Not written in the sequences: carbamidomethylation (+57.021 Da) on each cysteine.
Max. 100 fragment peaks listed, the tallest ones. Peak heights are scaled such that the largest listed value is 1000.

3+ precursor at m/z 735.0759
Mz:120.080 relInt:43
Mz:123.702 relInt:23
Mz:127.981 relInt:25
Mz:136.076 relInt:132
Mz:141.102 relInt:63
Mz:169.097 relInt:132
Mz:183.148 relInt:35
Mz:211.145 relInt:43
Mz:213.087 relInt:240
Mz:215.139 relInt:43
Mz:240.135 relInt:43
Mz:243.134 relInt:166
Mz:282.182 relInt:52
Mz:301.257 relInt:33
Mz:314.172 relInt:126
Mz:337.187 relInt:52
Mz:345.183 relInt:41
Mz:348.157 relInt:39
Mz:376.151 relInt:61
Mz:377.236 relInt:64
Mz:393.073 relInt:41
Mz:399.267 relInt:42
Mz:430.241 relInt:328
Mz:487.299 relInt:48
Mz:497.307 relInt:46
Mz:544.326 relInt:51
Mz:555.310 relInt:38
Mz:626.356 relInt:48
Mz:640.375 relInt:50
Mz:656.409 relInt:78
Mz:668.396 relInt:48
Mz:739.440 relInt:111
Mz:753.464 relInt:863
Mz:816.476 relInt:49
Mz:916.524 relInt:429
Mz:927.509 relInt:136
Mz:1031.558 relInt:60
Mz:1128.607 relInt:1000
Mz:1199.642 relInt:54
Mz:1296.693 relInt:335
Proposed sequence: LEALVAAAPAPAPDYPLLPASR (confidence 99%)
PTMs: none; Error: +0.5 ppm; Cleavages seen: 12 of 21; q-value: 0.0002; From protein: (E3-independent) E2 ubiquitin-conjugating enzyme (LOC113508721, A0A7E5X590); Residues: 1272-1293; Measured neutral mass: 2202.206 Da
Assigned peaks: imm. Y at 136.08; int AP-CO at 141.10; int AP at 169.10; int PL-CO at 183.15; int PL at 211.15; int PD at 213.09; a2 at 215.14; int AAP at 240.14; b2 at 243.13; int LPA at 282.18; b3 at 314.17; int APAP at 337.19; int PDY at 376.15; y7 2+ at 377.24; y4 at 430.24; y6 at 656.41; b7 at 668.40; b8 at 739.44; y7 at 753.46; y8 at 916.52; y9 at 1031.56; y10 at 1128.61; y11 at 1199.64; y12 at 1296.69

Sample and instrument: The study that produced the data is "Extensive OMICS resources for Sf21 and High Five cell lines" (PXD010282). The study's record names Spodoptera frugiperda and Trichoplusia ni. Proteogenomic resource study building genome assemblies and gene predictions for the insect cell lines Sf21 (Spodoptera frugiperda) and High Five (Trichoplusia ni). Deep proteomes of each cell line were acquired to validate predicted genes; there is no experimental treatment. Recorded for this sample: strain: High Five; material: cells; extract: tryptic peptides, high pH reversed-phase prefractionated; method: MaxQuant Andromeda peak list, HCD FTMS. The enzyme used for digestion was trypsin. Peaks come from MaxQuant's processed lists, in which most multiply charged fragments are given as 1+.